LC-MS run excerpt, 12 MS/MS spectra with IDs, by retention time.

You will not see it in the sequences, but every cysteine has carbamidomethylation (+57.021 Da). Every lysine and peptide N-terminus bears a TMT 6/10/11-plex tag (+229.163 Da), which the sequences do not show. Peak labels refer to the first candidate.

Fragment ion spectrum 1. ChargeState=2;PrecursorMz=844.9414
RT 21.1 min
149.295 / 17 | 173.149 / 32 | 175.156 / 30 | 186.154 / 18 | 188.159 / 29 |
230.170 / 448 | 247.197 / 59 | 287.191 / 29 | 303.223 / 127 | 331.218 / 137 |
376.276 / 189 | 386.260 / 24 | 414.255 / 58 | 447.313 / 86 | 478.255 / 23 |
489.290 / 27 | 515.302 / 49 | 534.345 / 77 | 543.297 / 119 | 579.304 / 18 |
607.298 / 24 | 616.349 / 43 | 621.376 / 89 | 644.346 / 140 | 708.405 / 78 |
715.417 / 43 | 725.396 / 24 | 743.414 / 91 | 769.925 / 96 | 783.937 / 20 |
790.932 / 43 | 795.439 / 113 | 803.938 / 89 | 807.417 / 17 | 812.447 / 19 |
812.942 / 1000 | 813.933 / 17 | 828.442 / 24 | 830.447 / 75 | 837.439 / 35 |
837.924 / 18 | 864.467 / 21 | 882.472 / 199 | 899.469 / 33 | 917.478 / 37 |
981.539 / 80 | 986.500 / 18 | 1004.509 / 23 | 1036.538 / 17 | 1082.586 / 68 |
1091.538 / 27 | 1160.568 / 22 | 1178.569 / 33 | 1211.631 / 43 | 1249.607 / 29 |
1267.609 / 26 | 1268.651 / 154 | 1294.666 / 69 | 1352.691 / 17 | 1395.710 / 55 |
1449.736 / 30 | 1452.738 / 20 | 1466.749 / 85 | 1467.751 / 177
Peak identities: 376.276 = y1 +K; 447.313 = y2 +A; 534.345 = y3 +S; 621.376 = y4 +S; 708.405 = y5 +S; 795.439 = y6 +S; 882.472 = y7 +S; 981.539 = y8 +V; 1082.586 = y9 +T; 1211.631 = y10 +E; 331.218 = b1 +T; 478.255 = b2 +M[Oxidation]; 607.298 = b3 +E; 807.417 = b5 +TV; 864.467 = y7-H2O; 1294.666 = y11-CH4SO; 414.255 = b2-CH4SO; 543.297 = b3-CH4SO; 644.346 = b4-CH4SO; 743.414 = b5-CH4SO; 830.447 = b6-CH4SO; 917.478 = b7-CH4SO; 1004.509 = b8-CH4SO; 1091.538 = b9-CH4SO; 1178.569 = b10-CH4SO; 1249.607 = b11-CH4SO; 303.223 = a1; 579.304 = a3; 812.942 = parent-CH4SO²⁺; 230.170 = whole tag
Rank 1: TM[Oxidation]ETVSSSSSAK
Match probability: 99%
Modified residues: oxidation on M2
Formula: C63[13C]8H123N15[15N]2O27S
Explained intensity: 71%
Measured neutral mass: 1687.868 Da
Order taken from the database: none

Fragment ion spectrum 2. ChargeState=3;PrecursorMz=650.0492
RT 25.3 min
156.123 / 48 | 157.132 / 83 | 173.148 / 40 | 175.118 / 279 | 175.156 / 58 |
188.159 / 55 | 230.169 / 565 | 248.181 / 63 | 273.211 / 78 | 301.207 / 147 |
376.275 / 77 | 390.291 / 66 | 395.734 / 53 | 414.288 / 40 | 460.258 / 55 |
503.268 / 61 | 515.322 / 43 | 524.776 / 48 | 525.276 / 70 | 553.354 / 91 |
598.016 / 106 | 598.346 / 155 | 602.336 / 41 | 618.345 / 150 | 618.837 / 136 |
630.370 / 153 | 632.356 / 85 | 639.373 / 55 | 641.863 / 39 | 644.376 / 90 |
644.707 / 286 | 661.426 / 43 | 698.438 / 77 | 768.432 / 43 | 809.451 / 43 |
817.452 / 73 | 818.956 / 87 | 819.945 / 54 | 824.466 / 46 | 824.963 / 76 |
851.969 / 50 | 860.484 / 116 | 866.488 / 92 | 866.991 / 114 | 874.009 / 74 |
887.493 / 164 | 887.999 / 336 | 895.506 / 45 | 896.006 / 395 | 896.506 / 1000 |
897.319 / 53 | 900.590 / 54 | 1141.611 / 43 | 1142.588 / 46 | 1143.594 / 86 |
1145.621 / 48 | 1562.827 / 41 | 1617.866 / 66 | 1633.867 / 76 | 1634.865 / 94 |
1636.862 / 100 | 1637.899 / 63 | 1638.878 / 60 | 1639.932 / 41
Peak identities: 175.118 = y1 +R; 661.426 = y3 +KE; 395.734 = y4²⁺ +E; 460.258 = y5²⁺ +E; 524.776 = y6²⁺ +E; 824.466 = y9²⁺ +LKE; 301.207 = b1 +A; 414.288 = b2 +L; 900.590 = b4 +KE; 515.322 = b5²⁺ +E; 273.211 = a1; 230.169 = whole tag; 824.963 = y9²⁺+i
Rank 1: ALKEEEEKER
Match probability: 90%
Modified residues: only the fixed ones
Formula: C76[13C]12H149N18[15N]3O27
Explained intensity: 21%
Measured neutral mass: 1947.126 Da
Order taken from the database: K3-E4, K8-E9

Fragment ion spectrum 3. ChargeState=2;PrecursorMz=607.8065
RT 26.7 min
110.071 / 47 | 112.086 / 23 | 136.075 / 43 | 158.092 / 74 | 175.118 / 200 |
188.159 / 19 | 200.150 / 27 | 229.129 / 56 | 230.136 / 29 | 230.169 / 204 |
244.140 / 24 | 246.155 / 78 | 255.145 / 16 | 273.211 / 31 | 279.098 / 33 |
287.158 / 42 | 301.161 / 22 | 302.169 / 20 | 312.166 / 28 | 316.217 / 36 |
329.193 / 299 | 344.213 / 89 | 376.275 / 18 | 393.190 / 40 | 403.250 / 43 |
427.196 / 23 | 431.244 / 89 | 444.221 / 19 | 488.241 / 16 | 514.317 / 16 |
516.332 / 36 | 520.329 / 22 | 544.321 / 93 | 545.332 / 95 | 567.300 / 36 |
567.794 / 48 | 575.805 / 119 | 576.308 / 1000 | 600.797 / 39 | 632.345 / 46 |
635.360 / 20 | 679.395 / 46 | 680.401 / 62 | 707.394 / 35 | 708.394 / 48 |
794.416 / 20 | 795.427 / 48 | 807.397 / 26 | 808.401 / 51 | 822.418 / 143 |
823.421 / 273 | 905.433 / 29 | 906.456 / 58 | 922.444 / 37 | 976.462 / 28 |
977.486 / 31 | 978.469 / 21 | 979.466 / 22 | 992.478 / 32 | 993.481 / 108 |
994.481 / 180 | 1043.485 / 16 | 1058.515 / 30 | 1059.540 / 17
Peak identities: 175.118 = y1 +R; 246.155 = y2 +A; 393.190 = y3 +M[Oxidation]; 344.213 = b1 +N; 431.244 = b2 +S; 707.394 = b4 +LY; 822.418 = b5 +D; 158.092 = y1-NH3; 229.129 = y2-NH3; 329.193 = y3-CH4SO; 444.221 = y4-CH4SO; 807.397 = y7-CH4SO; 427.196 = y7-H2O²⁺; 316.217 = a1; 403.250 = a2; 516.332 = a3; 679.395 = a4; 575.805 = parent-CH4SO²⁺; 112.086 = Imm-R-NH3; 136.075 = Imm-Y; 230.169 = whole tag
Rank 1: NSLYDM[Oxidation]AR
Match probability: 99%
Modified residues: oxidation on M6
Formula: C48[13C]4H84N13[15N]O17S
Explained intensity: 37%
Measured neutral mass: 1213.598 Da
Order taken from the database: L3-Y4

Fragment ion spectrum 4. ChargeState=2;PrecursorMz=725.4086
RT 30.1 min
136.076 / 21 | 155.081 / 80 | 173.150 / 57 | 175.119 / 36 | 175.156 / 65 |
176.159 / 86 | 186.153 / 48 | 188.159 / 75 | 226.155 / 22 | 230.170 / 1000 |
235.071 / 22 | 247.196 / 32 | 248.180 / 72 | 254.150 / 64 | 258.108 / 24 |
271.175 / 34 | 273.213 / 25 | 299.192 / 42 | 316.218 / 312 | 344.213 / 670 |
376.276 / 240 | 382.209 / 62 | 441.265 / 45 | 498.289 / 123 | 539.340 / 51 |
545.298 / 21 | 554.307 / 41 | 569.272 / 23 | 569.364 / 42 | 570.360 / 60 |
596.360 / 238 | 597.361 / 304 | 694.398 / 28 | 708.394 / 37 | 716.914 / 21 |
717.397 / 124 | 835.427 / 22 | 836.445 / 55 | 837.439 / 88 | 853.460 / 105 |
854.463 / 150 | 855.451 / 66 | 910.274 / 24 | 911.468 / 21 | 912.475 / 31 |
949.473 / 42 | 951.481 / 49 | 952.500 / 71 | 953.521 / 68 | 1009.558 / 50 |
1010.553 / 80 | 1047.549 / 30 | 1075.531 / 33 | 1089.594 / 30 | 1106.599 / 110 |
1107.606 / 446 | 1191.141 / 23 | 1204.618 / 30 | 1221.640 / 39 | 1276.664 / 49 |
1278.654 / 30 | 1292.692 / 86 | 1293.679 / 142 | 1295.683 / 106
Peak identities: 376.276 = y1 +K; 539.340 = y2 +Y; 596.360 = y3 +G; 853.460 = y5 +QE; 1009.558 = y7 +GV; 1106.599 = y8 +P; 344.213 = b1 +N; 441.265 = b2 +P; 498.289 = b3 +G; 597.361 = b4 +V; 854.463 = b6 +QE; 911.468 = b7 +G; 1089.594 = y8-NH3; 545.298 = y8-NH3²⁺; 708.394 = b5-NH3; 836.445 = b6-H2O; 837.439 = b6-NH3; 316.218 = a1; 569.364 = a4; 155.081 = PG internal; 254.150 = PGV internal; 258.108 = QE internal; 382.209 = PGVQ internal; 136.076 = Imm-Y; 230.170 = whole tag
Rank 1: NPGVQEGYK
Match probability: 99%
Modified residues: only the fixed ones
Formula: C59[13C]8H106N14[15N]2O19
Explained intensity: 62%
Measured neutral mass: 1448.803 Da
Order taken from the database: Q5-E6

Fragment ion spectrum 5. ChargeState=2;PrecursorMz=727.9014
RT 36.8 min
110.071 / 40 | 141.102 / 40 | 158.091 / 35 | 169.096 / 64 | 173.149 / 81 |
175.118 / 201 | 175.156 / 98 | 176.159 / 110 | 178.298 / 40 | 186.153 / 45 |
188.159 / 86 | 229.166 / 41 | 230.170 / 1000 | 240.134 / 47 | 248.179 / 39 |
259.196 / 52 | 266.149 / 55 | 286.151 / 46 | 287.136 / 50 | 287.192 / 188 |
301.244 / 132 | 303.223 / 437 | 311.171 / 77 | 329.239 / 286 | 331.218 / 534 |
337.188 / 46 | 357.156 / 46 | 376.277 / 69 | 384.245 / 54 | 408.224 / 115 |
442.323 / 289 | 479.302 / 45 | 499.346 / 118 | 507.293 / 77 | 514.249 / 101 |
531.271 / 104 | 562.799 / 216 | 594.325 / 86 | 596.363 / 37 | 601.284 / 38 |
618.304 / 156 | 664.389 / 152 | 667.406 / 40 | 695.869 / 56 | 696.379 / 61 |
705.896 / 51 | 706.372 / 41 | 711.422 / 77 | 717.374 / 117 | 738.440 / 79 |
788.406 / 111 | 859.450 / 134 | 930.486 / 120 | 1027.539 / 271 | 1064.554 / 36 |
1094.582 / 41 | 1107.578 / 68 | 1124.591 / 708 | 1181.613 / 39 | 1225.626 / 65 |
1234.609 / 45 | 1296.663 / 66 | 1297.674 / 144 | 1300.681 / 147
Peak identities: 175.118 = y1 +R; 531.271 = y4 +PMQ; 618.304 = y5 +S; 717.374 = y6 +V; 788.406 = y7 +A; 859.450 = y8 +A; 930.486 = y9 +A; 1027.539 = y10 +P; 1124.591 = y11 +P; 562.799 = y11²⁺; 331.218 = b1 +T; 596.363 = b4 +PPA; 667.406 = b5 +A; 738.440 = b6 +A; 158.091 = y1-NH3; 286.151 = y2-NH3; 514.249 = y4-NH3; 601.284 = y5-NH3; 1107.578 = y11-NH3; 303.223 = a1; 141.102 = PA-CO internal; 169.096 = PA internal; 240.134 = PAA internal; 266.149 = PPA internal; 311.171 = PAAA internal; 337.188 = PPAA internal; 408.224 = PPAAA internal; 507.293 = PPAAAV internal; 230.170 = whole tag
Rank 1: TPPAAAVSPMQR
Match probability: 99%
Modified residues: only the fixed ones
Formula: C60[13C]4H108N17[15N]O18S
Explained intensity: 63%
Measured neutral mass: 1453.788 Da
Order taken from the database: P9-Q11

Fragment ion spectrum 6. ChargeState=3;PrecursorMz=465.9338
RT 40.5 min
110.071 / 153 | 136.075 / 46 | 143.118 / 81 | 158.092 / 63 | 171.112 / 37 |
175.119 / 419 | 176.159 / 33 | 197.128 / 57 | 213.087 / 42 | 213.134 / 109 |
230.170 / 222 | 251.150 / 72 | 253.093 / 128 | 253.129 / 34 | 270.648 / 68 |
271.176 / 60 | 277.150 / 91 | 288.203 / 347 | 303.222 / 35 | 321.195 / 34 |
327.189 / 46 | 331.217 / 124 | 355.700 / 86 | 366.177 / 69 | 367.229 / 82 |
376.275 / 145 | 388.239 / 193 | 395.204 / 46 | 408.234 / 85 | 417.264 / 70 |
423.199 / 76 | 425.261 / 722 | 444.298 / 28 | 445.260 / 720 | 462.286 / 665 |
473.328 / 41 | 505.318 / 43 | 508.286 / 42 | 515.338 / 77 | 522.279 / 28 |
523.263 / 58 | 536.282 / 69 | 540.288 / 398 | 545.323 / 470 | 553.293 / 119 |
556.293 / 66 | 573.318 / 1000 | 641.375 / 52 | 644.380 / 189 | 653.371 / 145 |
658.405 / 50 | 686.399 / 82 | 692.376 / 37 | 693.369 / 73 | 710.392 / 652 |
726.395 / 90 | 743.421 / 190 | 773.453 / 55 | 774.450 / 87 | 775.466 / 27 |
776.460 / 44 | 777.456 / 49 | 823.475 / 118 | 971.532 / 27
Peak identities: 175.119 = y1 +R; 288.203 = y2 +L; 425.261 = y3 +H; 213.134 = y3²⁺; 540.288 = y4 +D; 270.648 = y4²⁺; 653.371 = y5 +L; 327.189 = y5²⁺; 710.392 = y6 +G; 355.700 = y6²⁺; 823.475 = y7 +L; 331.217 = b1 +T; 388.239 = b2 +G; 445.260 = b3 +G; 573.318 = b4 +Q; 686.399 = b5 +L; 743.421 = b6 +G; 971.532 = b8 +LD; 158.092 = y1-NH3; 271.176 = y2-NH3; 408.234 = y3-NH3; 522.279 = y4-H2O; 523.263 = y4-NH3; 692.376 = y6-H2O; 693.369 = y6-NH3; 556.293 = b4-NH3; 726.395 = b6-NH3; 303.222 = a1; 417.264 = a3; 545.323 = a4; 658.405 = a5; 143.118 = LG-CO internal; 171.112 = LG internal; 251.150 = HL internal; 253.093 = DH internal; 366.177 = LDH internal; 423.199 = GLDH internal; 110.071 = Imm-H; 230.170 = whole tag
Rank 1: TGGQLGLDHLR
Match probability: 99%
Modified residues: only the fixed ones
Formula: C57[13C]4H103N18[15N]O18
Explained intensity: 77%
Measured neutral mass: 1394.780 Da
Order taken from the database: none

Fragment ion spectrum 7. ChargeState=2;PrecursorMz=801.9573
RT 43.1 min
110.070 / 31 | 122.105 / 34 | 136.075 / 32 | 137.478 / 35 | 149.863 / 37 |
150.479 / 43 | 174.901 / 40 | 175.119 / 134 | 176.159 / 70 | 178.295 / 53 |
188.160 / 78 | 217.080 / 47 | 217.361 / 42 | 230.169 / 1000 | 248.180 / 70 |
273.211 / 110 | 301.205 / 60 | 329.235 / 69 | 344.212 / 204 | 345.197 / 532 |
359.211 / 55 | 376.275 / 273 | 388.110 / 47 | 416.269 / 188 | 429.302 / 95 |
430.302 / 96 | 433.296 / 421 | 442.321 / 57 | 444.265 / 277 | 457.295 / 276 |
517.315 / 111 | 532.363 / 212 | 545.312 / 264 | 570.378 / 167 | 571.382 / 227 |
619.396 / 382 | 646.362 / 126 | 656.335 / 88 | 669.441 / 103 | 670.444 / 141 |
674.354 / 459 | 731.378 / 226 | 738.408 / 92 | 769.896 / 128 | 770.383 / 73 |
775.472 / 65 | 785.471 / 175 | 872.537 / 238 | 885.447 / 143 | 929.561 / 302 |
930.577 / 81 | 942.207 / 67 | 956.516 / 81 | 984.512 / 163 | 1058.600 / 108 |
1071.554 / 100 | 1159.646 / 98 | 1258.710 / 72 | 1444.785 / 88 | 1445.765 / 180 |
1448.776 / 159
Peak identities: 376.275 = y1 +K; 433.296 = y2 +G; 532.363 = y3 +V; 619.396 = y4 +S; 872.537 = y7 +PGV; 929.561 = y8 +G; 1058.600 = y9 +E; 1159.646 = y10 +T; 1258.710 = y11 +V; 345.197 = b1 +D; 444.265 = b2 +V; 545.312 = b3 +T; 674.354 = b4 +E; 731.378 = b5 +G; 885.447 = b7 +PG; 984.512 = b8 +V; 1071.554 = b9 +S; 656.335 = b4-H2O; 416.269 = a2; 517.315 = a3; 646.362 = a4; 956.516 = a8; 230.169 = whole tag
Rank 1: DVTEGPGVSVGK
Match probability: 99%
Modified residues: only the fixed ones
Formula: C64[13C]8H121N15[15N]2O23
Explained intensity: 62%
Measured neutral mass: 1601.900 Da
Order taken from the database: P6-G7

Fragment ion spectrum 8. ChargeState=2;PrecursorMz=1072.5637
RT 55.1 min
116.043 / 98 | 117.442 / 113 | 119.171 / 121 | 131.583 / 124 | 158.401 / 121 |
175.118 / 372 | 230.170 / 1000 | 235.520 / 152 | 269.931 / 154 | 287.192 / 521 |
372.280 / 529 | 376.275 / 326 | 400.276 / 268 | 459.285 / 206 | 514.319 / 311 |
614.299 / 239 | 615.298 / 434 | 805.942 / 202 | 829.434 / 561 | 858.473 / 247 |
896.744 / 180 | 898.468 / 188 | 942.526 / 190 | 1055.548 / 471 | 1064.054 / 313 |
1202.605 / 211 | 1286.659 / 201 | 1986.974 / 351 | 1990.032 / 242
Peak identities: 175.118 = y1 +R; 858.473 = y8; 1202.605 = y11 +ESQ; 287.192 = b1 +G; 400.276 = b2 +I; 514.319 = b3 +N; 829.434 = b6 +SNN; 942.526 = b7 +L; 1286.659 = b10 +ESQ; 1055.548 = y10-H2O; 372.280 = a2; 1064.054 = parent-NH3²⁺; 230.170 = whole tag
Rank 1: GINSNNLESQLQATQAAR
Match probability: 90%
Modified residues: only the fixed ones
Formula: C85[13C]4H151N28[15N]O32
Explained intensity: 61%
Measured neutral mass: 2143.113 Da
Order taken from the database: S4-N6, E8-Q10, L11-A17

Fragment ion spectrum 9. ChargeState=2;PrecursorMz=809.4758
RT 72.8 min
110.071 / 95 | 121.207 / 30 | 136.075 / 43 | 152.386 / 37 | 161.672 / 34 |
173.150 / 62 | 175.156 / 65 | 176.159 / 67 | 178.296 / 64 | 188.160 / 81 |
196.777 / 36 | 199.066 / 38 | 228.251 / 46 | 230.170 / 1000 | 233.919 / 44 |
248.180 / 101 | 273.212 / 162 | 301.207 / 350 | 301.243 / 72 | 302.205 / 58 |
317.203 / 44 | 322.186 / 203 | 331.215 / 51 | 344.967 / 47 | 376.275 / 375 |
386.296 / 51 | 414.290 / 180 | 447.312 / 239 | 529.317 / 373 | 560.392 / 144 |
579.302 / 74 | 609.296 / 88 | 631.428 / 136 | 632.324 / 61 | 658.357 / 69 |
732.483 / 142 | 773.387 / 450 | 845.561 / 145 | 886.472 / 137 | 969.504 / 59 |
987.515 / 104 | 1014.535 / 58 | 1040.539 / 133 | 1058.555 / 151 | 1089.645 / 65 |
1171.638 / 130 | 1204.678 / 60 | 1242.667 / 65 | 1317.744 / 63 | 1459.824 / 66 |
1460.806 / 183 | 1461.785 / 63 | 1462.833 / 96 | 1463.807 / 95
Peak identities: 376.275 = y1 +K; 447.312 = y2 +A; 560.392 = y3 +L; 631.428 = y4 +A; 732.483 = y5 +T; 845.561 = y6 +L; 1089.645 = y8 +ED; 1204.678 = y9 +D; 1317.744 = y10 +I; 301.207 = b1 +A; 414.290 = b2 +I; 529.317 = b3 +D; 658.357 = b4 +E; 773.387 = b5 +D; 886.472 = b6 +L; 987.515 = b7 +T; 1058.555 = b8 +A; 1171.638 = b9 +L; 1242.667 = b10 +A; 969.504 = b7-H2O; 1040.539 = b8-H2O; 273.212 = a1; 386.296 = a2; 230.170 = whole tag
Rank 1: AIDEDLTALAK
Match probability: 99%
Modified residues: only the fixed ones
Formula: C66[13C]8H126N14[15N]2O23
Explained intensity: 69%
Measured neutral mass: 1616.937 Da
Order taken from the database: none

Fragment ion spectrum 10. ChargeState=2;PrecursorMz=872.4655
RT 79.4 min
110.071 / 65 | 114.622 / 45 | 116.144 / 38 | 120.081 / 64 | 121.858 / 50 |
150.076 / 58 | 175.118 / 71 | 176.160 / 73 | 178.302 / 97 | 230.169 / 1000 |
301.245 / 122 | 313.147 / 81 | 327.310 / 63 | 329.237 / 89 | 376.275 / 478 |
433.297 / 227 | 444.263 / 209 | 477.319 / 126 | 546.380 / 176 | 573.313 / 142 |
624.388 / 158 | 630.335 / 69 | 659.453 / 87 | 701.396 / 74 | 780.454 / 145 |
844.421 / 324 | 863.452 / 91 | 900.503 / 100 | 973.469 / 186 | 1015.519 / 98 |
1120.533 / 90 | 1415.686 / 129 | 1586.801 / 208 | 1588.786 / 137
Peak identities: 376.275 = y1 +K; 477.319 = y2 +T; 624.388 = y3 +F; 900.503 = y5 +EF; 1015.519 = y6 +D; 1415.686 = y10; 329.237 = b1 +V; 444.263 = b2 +D; 573.313 = b3 +E; 630.335 = b4 +G; 844.421 = b6 +VD; 973.469 = b7 +E; 1120.533 = b8 +F; 301.245 = a1; 863.452 = parent-H2O²⁺; 120.081 = Imm-F; 230.169 = whole tag
Rank 1: VDEGVDEFFTK
Match probability: 99%
Modified residues: only the fixed ones
Formula: C74[13C]8H124N14[15N]2O25
Explained intensity: 67%
Measured neutral mass: 1742.916 Da
Order taken from the database: none

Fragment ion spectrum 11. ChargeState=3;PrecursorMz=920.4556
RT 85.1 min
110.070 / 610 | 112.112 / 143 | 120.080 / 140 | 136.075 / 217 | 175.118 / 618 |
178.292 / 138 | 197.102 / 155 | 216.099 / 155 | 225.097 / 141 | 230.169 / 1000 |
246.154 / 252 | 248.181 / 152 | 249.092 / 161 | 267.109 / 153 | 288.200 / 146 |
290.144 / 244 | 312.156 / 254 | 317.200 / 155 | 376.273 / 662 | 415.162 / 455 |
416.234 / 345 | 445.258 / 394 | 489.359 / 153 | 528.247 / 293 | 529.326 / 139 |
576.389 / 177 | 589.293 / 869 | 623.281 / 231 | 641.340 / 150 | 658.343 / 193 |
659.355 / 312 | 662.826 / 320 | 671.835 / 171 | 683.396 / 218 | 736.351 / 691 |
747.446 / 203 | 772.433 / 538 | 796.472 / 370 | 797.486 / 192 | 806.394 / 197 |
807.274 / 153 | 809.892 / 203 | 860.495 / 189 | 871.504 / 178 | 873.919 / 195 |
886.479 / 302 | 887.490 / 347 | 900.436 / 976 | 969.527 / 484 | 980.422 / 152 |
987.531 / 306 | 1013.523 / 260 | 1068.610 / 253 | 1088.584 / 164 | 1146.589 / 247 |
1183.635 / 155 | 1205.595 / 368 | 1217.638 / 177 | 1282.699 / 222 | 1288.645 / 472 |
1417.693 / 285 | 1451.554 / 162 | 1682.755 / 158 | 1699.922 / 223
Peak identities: 175.118 = y1 +R; 290.144 = y2 +D; 589.293 = y5 +IGE; 900.436 = y8 +PVD; 1013.523 = y9 +L; 1288.645 = y11 +FQ; 1417.693 = y12 +E; 416.234 = b2 +AD; 659.355 = b5 +VGS; 772.433 = b6 +I; 886.479 = b8 +GG; 987.531 = b9 +T; 1205.595 = b11 +MS; 671.835 = b12²⁺ +H; 736.351 = b13²⁺ +E; 809.892 = b14²⁺ +F; 873.919 = b15²⁺ +Q; 641.340 = b5-H2O; 969.527 = b9-H2O; 662.826 = b12-H2O²⁺; 197.102 = SH-CO internal; 225.097 = SH internal; 267.109 = HE internal; 312.156 = PVD internal; 110.070 = Imm-H; 120.080 = Imm-F; 230.169 = whole tag
Rank 1: ADVGSIGGTMSHEFQLPVDIGEDR
Match probability: 99%
Modified residues: only the fixed ones
Formula: C115[13C]4H188N31[15N]O41S
Explained intensity: 56%
Measured neutral mass: 2758.345 Da
Order taken from the database: A1-D2, V3-S5, M10-S11, P17-D19, I20-E22

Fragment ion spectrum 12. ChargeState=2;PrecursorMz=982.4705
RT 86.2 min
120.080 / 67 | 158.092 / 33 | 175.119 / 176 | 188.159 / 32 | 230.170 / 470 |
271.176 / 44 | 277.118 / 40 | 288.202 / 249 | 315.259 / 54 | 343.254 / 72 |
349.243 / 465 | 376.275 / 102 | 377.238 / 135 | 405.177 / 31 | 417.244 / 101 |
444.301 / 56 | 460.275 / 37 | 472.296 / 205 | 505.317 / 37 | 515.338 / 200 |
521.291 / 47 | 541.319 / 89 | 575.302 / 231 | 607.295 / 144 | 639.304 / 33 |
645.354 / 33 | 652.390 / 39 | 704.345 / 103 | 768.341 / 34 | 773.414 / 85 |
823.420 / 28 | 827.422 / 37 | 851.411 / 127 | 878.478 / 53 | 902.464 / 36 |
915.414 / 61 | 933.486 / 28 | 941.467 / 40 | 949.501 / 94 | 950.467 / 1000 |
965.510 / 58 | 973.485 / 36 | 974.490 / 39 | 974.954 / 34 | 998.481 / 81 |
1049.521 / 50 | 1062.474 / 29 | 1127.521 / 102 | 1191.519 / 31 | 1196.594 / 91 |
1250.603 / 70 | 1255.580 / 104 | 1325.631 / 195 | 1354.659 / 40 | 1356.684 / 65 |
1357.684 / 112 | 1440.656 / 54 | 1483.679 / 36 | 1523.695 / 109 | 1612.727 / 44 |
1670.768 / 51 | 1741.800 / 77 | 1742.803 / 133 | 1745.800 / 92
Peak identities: 175.119 = y1 +R; 288.202 = y2 +I; 417.244 = y3 +E; 645.354 = y5 +VE; 773.414 = y6 +Q; 902.464 = y7 +E; 1049.521 = y8 +F; 1196.594 = y9 +F; 1325.631 = y10 +E; 1440.656 = y11 +D; 377.238 = b1 +F; 639.304 = b3 +M[Oxidation]D; 768.341 = b4 +E; 915.414 = b5 +F; 1062.474 = b6 +F; 1191.519 = b7 +E; 158.092 = y1-NH3; 271.176 = y2-NH3; 1523.695 = y12-CH4SO; 460.275 = b2-CH4SO; 575.302 = b3-CH4SO; 704.345 = b4-CH4SO; 851.411 = b5-CH4SO; 998.481 = b6-CH4SO; 1127.521 = b7-CH4SO; 1255.580 = b8-CH4SO; 1612.727 = b11-CH4SO; 349.243 = a1; 950.467 = parent-CH4SO²⁺; 405.177 = FEQ internal; 120.080 = Imm-F; 230.170 = whole tag
Rank 1: FM[Oxidation]DEFFEQVEEIR
Match probability: 99%
Modified residues: oxidation on M2
Formula: C86[13C]4H131N18[15N]O28S
Explained intensity: 66%
Measured neutral mass: 1962.926 Da
Order taken from the database: V9-E10

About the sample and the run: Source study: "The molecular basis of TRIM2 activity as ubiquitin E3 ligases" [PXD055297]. Species listed for the study: Homo sapiens and Mus musculus. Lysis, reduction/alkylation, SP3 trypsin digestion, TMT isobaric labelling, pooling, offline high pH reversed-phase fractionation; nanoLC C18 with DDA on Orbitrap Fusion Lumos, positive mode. Recorded for this sample: method: TMT isobaric labelling, high pH reversed-phase fractionation, nanoLC-MS/MS DDA; fraction: fraction 10. The peptides result from digestion with trypsin. Fragmentation: HCD.